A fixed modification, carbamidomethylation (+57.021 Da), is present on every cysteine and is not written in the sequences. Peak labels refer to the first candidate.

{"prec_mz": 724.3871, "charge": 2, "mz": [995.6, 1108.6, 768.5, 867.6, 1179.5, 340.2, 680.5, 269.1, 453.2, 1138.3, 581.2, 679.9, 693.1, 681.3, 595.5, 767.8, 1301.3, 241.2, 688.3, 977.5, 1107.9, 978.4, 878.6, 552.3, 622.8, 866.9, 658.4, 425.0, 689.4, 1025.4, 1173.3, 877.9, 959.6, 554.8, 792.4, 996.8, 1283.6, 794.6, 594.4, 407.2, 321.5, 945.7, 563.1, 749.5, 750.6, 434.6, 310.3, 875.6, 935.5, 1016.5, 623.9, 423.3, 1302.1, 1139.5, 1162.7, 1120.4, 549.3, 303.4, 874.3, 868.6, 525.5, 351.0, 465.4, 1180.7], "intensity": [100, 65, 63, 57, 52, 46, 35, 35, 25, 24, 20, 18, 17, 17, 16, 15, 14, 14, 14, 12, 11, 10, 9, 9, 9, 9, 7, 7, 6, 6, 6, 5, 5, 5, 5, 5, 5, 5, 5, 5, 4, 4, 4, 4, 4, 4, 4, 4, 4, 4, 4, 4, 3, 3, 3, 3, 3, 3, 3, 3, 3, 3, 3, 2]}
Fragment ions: 310.3 (y2), 423.3 (y3), 552.3 (y4), 768.5 (y6), 867.6 (y7), 995.6 (y8), 1108.6 (y9), 554.8 (y9++), 1179.5 (y10), 269.1 (b2), 340.2 (b3), 453.2 (b4), 581.2 (b5), 680.5 (b6), 1025.4 (b9), 977.5 (y8-H2O), 1162.7 (y10-NH3), 749.5 (b7-H2O), 878.6 (b8-H2O), 1283.6 (b11-H2O), 241.2 (a2), 868.6 (y7 13C), 1180.7 (y10 13C)
Call: [+26.0157]-ELAIQVSEELYK - 0.90
Error: -0.7 ppm
Share of listed intensity explained: 66%
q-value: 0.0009
Protein's organism: Bacillus subtilis
Precursor neutral mass: 1446.760 Da
Residues whose order the peaks leave open: E1-L2, S7-E8, Y11-K12

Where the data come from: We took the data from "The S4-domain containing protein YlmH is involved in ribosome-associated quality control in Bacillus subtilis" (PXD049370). The sample comes from Bacillus subtilis subsp. subtilis str. 168. Experimental condition: strain: 168; material: cells; medium: LB; extract: anti-FLAG affinity pull-down, in-gel tryptic digest. The digestion used trypsin. Spectrometer: Q Exactive Plus. Expect fragment mass errors of up to 0.5 m/z.